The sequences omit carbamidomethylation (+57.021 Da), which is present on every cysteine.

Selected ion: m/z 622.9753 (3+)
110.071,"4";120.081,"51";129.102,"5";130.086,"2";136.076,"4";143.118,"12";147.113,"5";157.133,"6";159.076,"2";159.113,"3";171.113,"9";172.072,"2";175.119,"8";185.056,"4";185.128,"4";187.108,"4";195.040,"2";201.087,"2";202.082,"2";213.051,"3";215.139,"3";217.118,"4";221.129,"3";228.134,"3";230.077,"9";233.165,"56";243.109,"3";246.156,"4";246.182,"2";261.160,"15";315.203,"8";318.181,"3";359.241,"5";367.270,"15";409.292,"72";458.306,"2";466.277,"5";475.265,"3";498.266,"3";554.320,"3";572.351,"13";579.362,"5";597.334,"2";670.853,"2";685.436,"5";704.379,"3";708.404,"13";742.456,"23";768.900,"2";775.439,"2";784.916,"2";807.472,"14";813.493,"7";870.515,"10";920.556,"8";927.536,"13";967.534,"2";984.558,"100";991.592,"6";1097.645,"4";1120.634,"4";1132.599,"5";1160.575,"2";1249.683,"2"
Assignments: y1 +R at 175.119, y3 +YK at 466.277, y4 +I at 579.362, y5 +E at 708.404, y6 +V at 807.472, y7 +L at 920.556, y8 +A at 991.592, y9 +E at 1120.634, y10 +E at 1249.683, y12(2+) +SA at 704.379, y13(2+) +E at 768.900, b2 +DN at 230.077, b2-NH3 at 213.051, a2 at 202.082, immonium Y at 136.076
Interpretation: DNTESAEEALVEIYKR
Confidence in the match: 0.90
Modified residues: none
Elemental formula: C79H127N21O31
Mass error: +1.8 ppm
Matched intensity: 15%
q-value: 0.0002
Stretches of unproven order: D1-N2, S5-A6, Y14-K15

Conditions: Cleaved with trypsin. The instrument was Orbitrap Exploris 480, and the fragmentation method was HCD.